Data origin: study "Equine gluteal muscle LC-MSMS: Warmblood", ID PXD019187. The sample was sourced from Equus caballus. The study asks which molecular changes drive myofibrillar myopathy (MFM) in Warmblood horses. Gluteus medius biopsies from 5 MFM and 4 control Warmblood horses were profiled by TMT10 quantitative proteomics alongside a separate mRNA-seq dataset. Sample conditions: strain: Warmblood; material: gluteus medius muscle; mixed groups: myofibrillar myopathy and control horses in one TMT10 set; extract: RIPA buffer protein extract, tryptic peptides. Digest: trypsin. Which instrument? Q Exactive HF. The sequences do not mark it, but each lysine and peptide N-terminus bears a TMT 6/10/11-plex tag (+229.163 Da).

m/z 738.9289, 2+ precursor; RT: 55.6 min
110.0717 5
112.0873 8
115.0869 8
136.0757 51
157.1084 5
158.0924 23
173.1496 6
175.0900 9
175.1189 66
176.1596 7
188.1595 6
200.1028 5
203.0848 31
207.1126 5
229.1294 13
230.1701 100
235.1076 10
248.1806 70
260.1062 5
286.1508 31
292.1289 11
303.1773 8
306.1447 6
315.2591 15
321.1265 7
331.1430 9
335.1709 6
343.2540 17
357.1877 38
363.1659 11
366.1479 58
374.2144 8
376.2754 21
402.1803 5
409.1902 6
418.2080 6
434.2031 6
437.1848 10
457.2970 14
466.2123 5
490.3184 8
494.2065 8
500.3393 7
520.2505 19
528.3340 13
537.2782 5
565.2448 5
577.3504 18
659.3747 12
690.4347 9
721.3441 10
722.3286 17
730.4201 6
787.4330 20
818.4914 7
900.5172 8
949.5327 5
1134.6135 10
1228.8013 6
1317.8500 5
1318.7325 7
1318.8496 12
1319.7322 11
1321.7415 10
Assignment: INAMQISNK
Estimated confidence: high, 99%
Modified residues: only the fixed ones; Elemental formula: C58[13C]8H115N15[15N]2O18S; Calculated mass: 1475.8536 Da; Precursor mass error: -7.0 ppm; Intensity explained: 30%; Protein match: Nebulin (NEB, F6U1P4); Stretches of unproven order: none
Marked peaks: 376.2754 y1, 490.3184 y2, 577.3504 y3, 690.4347 y4, 818.4914 y5, 949.5327 y6, 1134.6135 y8, 343.2540 b1, 457.2970 b2, 528.3340 b3, 659.3747 b4, 787.4330 b5, 900.5172 b6, 315.2591 a1, 500.3393 a3, 730.4201 precursor-NH3++, 230.1701 cleaved tag